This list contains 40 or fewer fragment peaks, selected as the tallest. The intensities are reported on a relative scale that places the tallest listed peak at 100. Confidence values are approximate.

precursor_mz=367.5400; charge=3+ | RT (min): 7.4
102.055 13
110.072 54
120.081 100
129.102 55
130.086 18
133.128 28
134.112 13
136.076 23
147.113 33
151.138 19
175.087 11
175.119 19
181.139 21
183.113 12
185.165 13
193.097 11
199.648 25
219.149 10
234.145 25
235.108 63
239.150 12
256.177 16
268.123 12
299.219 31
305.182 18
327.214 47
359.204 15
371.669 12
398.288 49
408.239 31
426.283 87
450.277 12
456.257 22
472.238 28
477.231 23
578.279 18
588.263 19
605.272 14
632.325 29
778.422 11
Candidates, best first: {"VRAVPTGDASK": "99%"}
Modified residues: none
Molecular formula: C46H81N15O16
Theoretical neutral mass: 1099.5986 Da
Mass error: -0.4 ppm
Bonds covered: 8 of 10
Order taken from the database: V1-R2, G7-D8
Matched peaks:
  120.08 b2-NH3²⁺
  129.10 y1-H2O
  130.09 y1-NH3
  147.11 y1
  234.15 y2
  239.15 b2-NH3
  256.18 b2
  299.22 a3
  305.18 y3
  327.21 b3
  398.29 a4
  426.28 b4
  477.23 y5
  578.28 y6
  778.42 b8-H2O

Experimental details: The sample was sourced from Homo sapiens. Digest: trypsin. Precursors were fragmented using HCD.